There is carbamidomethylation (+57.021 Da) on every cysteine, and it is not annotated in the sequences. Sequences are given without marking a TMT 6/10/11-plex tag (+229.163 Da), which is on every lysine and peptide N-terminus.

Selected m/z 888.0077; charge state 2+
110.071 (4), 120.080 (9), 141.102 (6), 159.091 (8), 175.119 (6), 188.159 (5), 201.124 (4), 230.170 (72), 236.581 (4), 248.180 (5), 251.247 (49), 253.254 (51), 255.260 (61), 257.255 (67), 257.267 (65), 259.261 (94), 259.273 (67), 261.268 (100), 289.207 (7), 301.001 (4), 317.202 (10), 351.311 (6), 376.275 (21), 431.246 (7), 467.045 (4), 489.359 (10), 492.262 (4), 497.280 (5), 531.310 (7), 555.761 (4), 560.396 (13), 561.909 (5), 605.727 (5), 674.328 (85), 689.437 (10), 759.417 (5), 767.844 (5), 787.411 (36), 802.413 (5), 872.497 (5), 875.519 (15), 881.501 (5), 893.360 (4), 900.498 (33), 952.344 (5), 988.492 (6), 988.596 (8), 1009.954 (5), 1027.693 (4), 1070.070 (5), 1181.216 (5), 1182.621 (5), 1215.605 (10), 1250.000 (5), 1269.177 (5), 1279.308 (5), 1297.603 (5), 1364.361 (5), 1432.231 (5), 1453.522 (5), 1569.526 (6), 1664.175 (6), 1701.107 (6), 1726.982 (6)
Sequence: SNQDLLWEALK [secure]
Modified residues: only the fixed ones | Molecular formula: C75[13C]8H133N17[15N]2O23 | Calculated mass: 1774.0031 Da | Intensity explained: 33% | Bond coverage: 9 of 10 | Taxon: Mytilus galloprovincialis | Neutral mass: 1774.001 Da
Ion assignments: imm. W = 159.091; tag ion = 230.170; a1 = 289.207; b1 = 317.202; y1 = 376.275; b2 = 431.246; y2 = 489.359; a3 = 531.310; y3 = 560.396; b4 = 674.328; y4 = 689.437; a5 = 759.417; b5 = 787.411; a6 = 872.497; y5 = 875.519; b6 = 900.498; y6 = 988.596; b8 = 1215.605

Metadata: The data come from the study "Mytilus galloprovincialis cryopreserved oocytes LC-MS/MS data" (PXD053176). Species: Mytilus galloprovincialis. Experimental condition: material: oocytes; multiplexed conditions: seawater control, DMSO 1.5 M, ethylene glycol 1.5 M, each cryoprotectant with flash freezing or monitored slow freezing; fraction: 5. Enzyme: trypsin. Measured on LTQ Orbitrap Elite.